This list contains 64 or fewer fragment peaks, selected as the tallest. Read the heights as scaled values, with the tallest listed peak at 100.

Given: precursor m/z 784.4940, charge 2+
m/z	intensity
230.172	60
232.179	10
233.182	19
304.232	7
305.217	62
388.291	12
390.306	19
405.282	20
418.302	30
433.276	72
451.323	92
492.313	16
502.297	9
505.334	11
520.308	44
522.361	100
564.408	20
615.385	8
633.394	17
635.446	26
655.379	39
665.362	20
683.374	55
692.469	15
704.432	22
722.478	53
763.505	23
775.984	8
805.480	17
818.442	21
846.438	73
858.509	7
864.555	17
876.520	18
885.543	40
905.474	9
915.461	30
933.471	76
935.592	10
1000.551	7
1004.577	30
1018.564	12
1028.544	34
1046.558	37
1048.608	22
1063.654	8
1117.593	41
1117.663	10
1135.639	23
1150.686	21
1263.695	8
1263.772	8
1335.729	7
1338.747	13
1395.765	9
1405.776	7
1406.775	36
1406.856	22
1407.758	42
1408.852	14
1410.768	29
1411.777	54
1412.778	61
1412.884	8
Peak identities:
451.32	y1
305.22	cleaved tag
1004.58	b7
418.30	b1
763.51	y4
704.43	b4
1150.69	y8
564.41	y2
390.31	a1
876.52	b6
633.39	b3
805.48	b5
864.56	y5
692.47	y3
505.33	b2
1117.66	b8
935.59	y6
1063.65	y7
775.98	prec-17^2
615.39	b3-18
858.51	b6-18
Peptide call: [+304.2071]-ISQATAQIK[+304.2071]
Confidence in the match: near certain, 99%
Modifications: a TMTpro tag on the N-terminus and a TMTpro tag on K9; Theoretical neutral mass: 1566.9590 Da; Precursor mass error: +9.2 ppm; Organism: Mus musculus; Neutral mass: 1566.973 Da; Stretches of unproven order: none
Likely co-fragmented peptide: [+304.2071]-QSYYSIAK[+304.2071], charge 2, m/z 784.45; its peaks: b2 520.31, y2 522.36, y3 635.45, b3 683.37, y4 722.48, b4 846.44, y5 885.54, b5 933.47, b6 1046.56, y6 1048.61, b7 1117.59, y7 1135.64

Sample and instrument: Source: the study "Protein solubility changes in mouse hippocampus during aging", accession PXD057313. The sample was prepared from Mus musculus. Sample conditions: run type: fraction series; material: hippocampus; fraction: 9. The proteins underwent trypsin digestion. Acquisition: HCD on Orbitrap Exploris 480.